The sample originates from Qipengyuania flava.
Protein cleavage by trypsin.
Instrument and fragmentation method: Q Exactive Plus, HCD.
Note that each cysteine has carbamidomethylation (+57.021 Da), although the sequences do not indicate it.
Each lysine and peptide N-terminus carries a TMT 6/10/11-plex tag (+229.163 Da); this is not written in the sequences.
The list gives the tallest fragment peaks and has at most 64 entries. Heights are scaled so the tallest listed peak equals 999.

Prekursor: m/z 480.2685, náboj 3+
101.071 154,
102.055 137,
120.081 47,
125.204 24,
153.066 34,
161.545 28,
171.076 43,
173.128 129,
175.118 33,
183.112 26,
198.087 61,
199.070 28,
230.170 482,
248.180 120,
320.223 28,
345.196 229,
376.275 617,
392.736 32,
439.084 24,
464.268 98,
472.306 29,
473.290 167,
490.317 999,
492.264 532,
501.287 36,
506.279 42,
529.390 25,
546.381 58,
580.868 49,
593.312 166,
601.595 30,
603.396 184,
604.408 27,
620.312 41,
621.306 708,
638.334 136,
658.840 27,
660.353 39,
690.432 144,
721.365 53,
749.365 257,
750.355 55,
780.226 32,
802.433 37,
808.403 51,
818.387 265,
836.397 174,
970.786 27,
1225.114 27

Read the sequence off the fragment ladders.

The neutral mass calculated from the precursor m/z 480.2685 and charge 3+ is 1437.784 Da.

y ladder as read from the C-terminus, with water plus a proton (19.018) as the base:
y1 376.275: +357.257 = K(+229.16)
y2 490.317: +114.042 = N
y3 603.396: +113.079 = L/I
y4 690.432: +87.036 = S
Remaining mass between the last y ion and MH+: 748.36 = a gap that this step does not resolve

Reading the b ions from the N-terminus, with a proton (1.007) as the start:
b1 345.196: +344.189 = D with the terminal +229.16
b2 492.264: +147.068 = F
b3 621.306: +129.042 = E
b4 749.365: +128.059 = Q
b5 836.397: +87.032 = S
From the last b ion to the whole peptide (MH+, less water): 584.38 = a gap that this step does not resolve

Answer: the peptide is DFEQSLNK, with calculated mass 1437.787 Da. The steps do not tell L from I, so the letters chosen there are not shown by the ladders.

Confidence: 0.99
Fragment annotation: y2 at 490.317; b3 at 621.306; y1 at 376.275; b2 at 492.264; cleaved tag at 230.170; b5-H2O at 818.387; b4 at 749.365; b1 at 345.196; y3 at 603.396; b5 at 836.397; y2-NH3 at 473.290; a3 at 593.312; imm(Q) at 101.071; y4 at 690.432; imm(E) at 102.055; a2 at 464.268; a4 at 721.365; a5 at 808.403; imm(F) at 120.081; y2-H2O at 472.306